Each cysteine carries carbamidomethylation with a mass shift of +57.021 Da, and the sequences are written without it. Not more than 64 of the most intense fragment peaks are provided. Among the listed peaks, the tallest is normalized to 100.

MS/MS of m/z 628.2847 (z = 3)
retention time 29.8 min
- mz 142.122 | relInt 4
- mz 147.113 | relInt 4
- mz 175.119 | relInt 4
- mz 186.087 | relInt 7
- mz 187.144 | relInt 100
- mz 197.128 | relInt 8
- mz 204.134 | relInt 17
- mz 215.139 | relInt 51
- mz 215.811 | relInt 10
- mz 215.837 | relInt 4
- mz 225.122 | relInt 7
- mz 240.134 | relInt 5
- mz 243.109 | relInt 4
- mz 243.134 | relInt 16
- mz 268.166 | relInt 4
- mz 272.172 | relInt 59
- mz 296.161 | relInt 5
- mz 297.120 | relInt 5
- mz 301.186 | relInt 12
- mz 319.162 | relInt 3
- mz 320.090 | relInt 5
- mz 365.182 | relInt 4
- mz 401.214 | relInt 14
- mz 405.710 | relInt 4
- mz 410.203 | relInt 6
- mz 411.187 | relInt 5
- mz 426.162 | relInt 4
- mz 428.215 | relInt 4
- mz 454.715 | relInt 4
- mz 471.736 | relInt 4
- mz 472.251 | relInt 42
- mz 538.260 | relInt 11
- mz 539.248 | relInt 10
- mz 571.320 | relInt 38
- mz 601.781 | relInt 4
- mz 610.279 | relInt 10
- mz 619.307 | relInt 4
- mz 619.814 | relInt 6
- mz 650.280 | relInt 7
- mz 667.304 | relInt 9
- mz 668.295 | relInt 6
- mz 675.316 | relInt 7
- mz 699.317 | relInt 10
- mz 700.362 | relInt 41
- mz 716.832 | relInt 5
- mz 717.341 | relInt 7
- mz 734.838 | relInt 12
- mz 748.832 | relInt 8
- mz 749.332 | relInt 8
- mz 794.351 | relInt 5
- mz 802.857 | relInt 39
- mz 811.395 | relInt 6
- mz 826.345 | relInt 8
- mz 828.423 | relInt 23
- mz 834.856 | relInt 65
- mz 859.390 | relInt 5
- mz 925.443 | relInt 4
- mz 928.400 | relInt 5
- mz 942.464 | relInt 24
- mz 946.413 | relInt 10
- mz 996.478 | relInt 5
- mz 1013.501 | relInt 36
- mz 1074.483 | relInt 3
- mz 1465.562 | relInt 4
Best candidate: TIGDM(ox)FQNQDRNQDGK, probability 99%
Mods: oxidation on M5 | Theoretical neutral mass: 1881.8275 Da | Mass error: +2.5 ppm | Explained intensity: 39% | Cleavages seen: 7 of 15 | Protein match: Peptidyl-prolyl cis-trans isomerase FKBP10 (FKBP10, Q2HJ89) | Organism: Bos taurus
Matched peaks:
147.113	y1
204.134	y2
319.162	y3
601.781	y10^2
675.316	y11^2
748.832	y12^2
834.856	y14^2
215.139	b2
716.832	y12-CH4SO^2
802.857	y14-CH4SO^2
826.345	y14-NH3^2
197.128	b2-H2O
859.390	b8-CH4SO
187.144	a2
320.090	int. GDM(ox)
749.332	y12^2 M+1
Likely interfering peptide: ELANQEVAEPR/2 at m/z 628.32, with y1 175.119, b2 243.134, y2 272.172, y3 401.214, b4 428.215, y4 472.251, y5 571.320, y6 700.362, y7 828.423, y8 942.464, y9 1013.501

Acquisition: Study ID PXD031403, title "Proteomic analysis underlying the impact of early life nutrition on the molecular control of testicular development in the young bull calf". The sample was taken from Bos taurus. Sample details: material: testes parenchyma. enzyme=trypsin. The instrument in this experiment was Q Exactive; ions were fragmented by HCD.